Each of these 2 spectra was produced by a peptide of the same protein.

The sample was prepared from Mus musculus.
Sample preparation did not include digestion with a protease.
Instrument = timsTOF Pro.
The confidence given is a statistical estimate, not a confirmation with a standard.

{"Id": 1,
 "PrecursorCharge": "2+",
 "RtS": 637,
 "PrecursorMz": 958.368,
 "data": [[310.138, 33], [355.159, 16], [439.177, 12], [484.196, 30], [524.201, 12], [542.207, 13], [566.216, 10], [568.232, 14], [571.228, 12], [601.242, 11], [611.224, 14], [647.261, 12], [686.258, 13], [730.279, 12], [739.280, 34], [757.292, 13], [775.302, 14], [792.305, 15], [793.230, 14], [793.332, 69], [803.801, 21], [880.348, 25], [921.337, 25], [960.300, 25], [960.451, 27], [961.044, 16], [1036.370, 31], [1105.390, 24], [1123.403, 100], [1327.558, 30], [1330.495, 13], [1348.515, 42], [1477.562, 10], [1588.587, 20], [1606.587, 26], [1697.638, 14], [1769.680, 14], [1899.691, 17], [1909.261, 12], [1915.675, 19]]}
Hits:
1) EPEGESYEDSPQEEYQ (98%)
Annotation: 310.138 (y2), 355.159 (PQE internal), 439.177 (y3), 524.201 (b5-H2O), 542.207 (b5), 568.232 (y4), 611.224 (b6-H2O), 647.261 (PQEEY internal), 792.305 (b7), 793.332 (y6), 921.337 (b8), 1036.370 (b9), 1105.390 (b10-H2O), 1123.403 (b10), 1330.495 (b12-H2O), 1348.515 (b12), 1477.562 (b13), 1588.587 (b14-H2O), 1606.587 (b14), 1769.680 (b15)

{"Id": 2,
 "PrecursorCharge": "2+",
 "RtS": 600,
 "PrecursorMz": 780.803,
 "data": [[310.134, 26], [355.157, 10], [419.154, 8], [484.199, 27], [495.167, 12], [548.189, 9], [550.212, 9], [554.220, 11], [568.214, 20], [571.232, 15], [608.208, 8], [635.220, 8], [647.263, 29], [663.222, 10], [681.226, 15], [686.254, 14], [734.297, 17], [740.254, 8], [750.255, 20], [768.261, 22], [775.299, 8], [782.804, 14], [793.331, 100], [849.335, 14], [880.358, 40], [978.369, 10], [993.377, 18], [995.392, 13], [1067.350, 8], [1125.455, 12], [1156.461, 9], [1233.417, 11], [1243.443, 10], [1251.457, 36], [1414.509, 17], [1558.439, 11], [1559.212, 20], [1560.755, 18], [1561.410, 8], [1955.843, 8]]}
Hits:
1) GESYEDSPQEEYQ (99%)
Annotation: 310.134 (y2), 355.157 (PQE internal), 419.154 (b4-H2O), 484.199 (PQEE internal), 495.167 (SYED internal), 548.189 (b5-H2O), 550.212 (y4-H2O), 568.214 (y4), 647.263 (PQEEY internal), 663.222 (b6-H2O), 681.226 (b6), 750.255 (b7-H2O), 768.261 (b7), 793.331 (y6), 880.358 (y7), 978.369 (y8-NH3), 993.377 (b9), 995.392 (y8), 1233.417 (b11-H2O), 1251.457 (b11), 1414.509 (b12)

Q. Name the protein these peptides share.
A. Beta-synuclein (Sncb, Q91ZZ3).

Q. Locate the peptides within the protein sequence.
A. EPEGESYEDSPQEEYQ (112-127), GESYEDSPQEEYQ (115-127).

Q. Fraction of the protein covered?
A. 16 of its 133 residues (12%).